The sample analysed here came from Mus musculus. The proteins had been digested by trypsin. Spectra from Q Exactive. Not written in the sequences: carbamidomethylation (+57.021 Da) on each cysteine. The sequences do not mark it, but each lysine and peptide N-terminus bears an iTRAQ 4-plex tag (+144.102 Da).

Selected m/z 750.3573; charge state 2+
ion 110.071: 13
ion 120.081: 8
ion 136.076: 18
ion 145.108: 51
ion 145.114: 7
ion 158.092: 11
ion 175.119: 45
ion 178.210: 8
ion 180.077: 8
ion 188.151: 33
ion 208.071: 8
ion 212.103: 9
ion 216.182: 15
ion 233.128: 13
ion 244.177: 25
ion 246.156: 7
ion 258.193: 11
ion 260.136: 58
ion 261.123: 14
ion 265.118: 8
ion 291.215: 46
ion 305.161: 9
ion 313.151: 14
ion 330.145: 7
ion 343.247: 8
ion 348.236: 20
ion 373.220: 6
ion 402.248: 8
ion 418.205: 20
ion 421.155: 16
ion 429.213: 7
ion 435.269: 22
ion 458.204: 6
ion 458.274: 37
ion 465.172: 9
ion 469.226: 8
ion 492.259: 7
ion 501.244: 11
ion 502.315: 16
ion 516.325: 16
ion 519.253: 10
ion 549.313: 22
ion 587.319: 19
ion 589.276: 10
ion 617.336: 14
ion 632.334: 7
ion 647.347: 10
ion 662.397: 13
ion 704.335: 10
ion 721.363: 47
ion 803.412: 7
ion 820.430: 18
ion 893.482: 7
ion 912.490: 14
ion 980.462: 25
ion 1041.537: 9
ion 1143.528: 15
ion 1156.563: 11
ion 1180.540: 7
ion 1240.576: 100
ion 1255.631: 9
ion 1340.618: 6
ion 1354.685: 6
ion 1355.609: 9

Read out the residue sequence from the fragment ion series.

Precursor (2+) at m/z 750.3573: neutral mass 1498.700 Da.

Start at 19.018 (water plus a proton) and follow the y series from the C-terminus:
y1 175.119: +156.101 = R
y2 246.156: +71.037 = A
y? 721.363: +475.207 = a gap that this step does not resolve
y? 820.430: +99.067 = V
y? 980.462: +160.032 = C(+57.02)
y? 1143.528: +163.066 = Y
y? 1240.576: +97.048 = P
Delta (MH+ - last y): 259.13 = D with the terminal +144.10

From these steps alone: DPYCV(475.207 Da)AR.

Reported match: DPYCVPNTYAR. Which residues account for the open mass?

475.207 Da is PNTY, whose residues add up to 475.207.
Its calculated mass is 1498.700 Da, and the precursor gives 1498.700.

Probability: 99%
Peak labels: 136.08 is imm Y, 145.11 is tag ion, 158.09 is y_1-NH3, 175.12 is y_1, 246.16 is y_2, 260.14 is b_1, 313.15 is internal PNT, 421.16 is internal PYC, 492.26 is a_3, 704.34 is y_6-NH3, 721.36 is y_6, 803.41 is y_7-NH3, 820.43 is y_7, 980.46 is y_8, 1143.53 is y_9, 1240.58 is y_10